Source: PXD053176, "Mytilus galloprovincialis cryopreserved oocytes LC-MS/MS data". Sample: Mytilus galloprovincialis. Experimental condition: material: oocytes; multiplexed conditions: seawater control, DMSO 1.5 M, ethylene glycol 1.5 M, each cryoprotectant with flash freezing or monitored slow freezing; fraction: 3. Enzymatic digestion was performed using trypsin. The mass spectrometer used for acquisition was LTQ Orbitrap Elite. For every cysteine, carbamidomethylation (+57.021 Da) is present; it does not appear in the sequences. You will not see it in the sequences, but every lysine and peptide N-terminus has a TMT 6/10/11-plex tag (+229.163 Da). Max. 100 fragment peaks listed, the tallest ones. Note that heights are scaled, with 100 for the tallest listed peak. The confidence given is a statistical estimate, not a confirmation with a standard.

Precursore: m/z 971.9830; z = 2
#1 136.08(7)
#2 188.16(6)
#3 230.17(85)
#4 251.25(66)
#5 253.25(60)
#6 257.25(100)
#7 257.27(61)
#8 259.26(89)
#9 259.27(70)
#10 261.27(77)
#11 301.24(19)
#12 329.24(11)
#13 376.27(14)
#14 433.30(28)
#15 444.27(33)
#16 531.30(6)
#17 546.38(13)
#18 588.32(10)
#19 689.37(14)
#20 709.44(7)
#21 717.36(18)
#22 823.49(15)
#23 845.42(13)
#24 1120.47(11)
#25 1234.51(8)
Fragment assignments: y1 376.27 | y2 433.30 | y3 546.38 | y4 709.44 | y6 823.49 | b1 329.24 | b2 444.27 | b3 531.30 | b4 588.32 | b5 717.36 | b6 845.42 | b8 1120.47 | b10 1234.51 | a1 301.24 | a5 689.37 | imm(Y) 136.08 | whole tag 230.17
Proposed sequence: VDSGEQCDGGYLGK (confidence 0.99)
Share of listed intensity explained: 37%
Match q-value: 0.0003
Protein's organism: Mytilus galloprovincialis